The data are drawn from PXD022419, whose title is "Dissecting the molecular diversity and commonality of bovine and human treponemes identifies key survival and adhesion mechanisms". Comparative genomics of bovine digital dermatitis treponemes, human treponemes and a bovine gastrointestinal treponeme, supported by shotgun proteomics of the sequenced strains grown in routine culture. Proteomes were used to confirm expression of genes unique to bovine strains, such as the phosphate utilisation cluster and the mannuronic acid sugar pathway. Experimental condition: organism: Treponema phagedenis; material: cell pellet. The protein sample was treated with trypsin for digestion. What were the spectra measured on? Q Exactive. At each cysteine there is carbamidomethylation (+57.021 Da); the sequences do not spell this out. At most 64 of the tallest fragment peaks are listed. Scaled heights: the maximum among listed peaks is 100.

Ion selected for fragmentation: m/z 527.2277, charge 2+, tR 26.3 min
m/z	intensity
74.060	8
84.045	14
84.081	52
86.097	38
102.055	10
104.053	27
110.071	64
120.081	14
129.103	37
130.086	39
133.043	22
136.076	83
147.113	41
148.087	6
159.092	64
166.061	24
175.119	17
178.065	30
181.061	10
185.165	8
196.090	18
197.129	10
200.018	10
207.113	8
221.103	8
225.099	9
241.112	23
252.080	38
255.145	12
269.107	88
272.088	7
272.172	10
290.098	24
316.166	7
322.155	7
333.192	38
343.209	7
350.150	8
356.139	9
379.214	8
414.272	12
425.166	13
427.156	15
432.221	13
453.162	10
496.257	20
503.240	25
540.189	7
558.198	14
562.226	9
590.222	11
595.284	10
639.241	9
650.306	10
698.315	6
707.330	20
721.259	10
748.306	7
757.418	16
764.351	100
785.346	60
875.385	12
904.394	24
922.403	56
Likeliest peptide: MHSSDYWK, 99%
Modified residues: none | Chemical formula: C47H64N12O14S | Calculated monoisotopic mass: 1052.4386 Da | Backbone bonds with an ion: 6 of 7 | From protein: Formate acetyltransferase (pflB, A0AAE6IX37) | Residues whose order the peaks leave open: S4-D5
Fragment matches: 269.107 -> b2, 136.076 -> Imm-Y, 110.071 -> Imm-H, 159.092 -> Imm-W, 785.346 -> y6, 922.403 -> y7, 84.081 -> Imm-K-NH3, 147.113 -> y1, 130.086 -> y1-NH3, 333.192 -> y2, 129.103 -> y1-H2O, 104.053 -> Imm-M, 904.394 -> y7-H2O, 290.098 -> internal SSD, 241.112 -> a2, 496.257 -> y3, 427.156 -> internal HSSD, 558.198 -> b5, 453.162 -> internal SSDY, 721.259 -> b6, 356.139 -> b3, 225.099 -> internal HS, 350.150 -> internal YW, 272.088 -> internal SSD-H2O, 540.189 -> b5-H2O, 322.155 -> internal YW-CO, 316.166 -> y2-NH3, 698.315 -> y5